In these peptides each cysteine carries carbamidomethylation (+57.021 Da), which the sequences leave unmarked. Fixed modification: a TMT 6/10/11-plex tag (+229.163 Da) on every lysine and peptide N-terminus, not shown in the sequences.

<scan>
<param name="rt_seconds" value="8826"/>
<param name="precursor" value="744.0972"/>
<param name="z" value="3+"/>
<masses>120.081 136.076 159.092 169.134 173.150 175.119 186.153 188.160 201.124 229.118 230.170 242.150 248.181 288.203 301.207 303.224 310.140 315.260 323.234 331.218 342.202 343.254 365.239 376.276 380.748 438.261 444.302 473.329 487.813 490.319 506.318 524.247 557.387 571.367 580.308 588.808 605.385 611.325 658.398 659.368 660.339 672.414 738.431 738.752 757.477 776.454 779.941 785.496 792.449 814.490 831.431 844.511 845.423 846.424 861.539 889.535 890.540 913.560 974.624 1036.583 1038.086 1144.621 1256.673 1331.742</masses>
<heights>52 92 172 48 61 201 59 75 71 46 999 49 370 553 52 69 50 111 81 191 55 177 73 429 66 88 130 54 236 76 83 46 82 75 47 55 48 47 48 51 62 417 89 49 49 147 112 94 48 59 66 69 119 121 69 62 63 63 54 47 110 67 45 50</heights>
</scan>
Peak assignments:
y1 +K 376.276
y3^2 +LR 323.234
y5 +SE 861.539
y6 +I 974.624
y6^2 487.813
y9^2 +NND 659.368
y11^2 +LQ 779.941
b1 +T 331.218
b2 +L 444.302
b3 +L 557.387
b4 +D 672.414
b5 +L 785.496
b6 +Q 913.560
b9 +NND 1256.673
y4-17 757.477
y5-17 844.511
a1 303.224
int(LLD) 342.202
whole tag 230.170
Rank 1: TLLDLQNNDISELRK
Confidence: 99%
Mods: only the fixed ones
Monoisotopic mass: 2229.2734 Da
Error: -1.6 ppm
Cleavages seen: 10 of 14
Source protein: Biglycan (BGN, P21810)
Termini: one end was not made by the enzyme
Residues the ladder does not order: N7-D9, S11-E12, L13-R14

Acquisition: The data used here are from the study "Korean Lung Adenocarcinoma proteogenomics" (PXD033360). Sample from Homo sapiens. The proteins were cleaved with trypsin. Mass spectrometer Q Exactive, fragmentation HCD.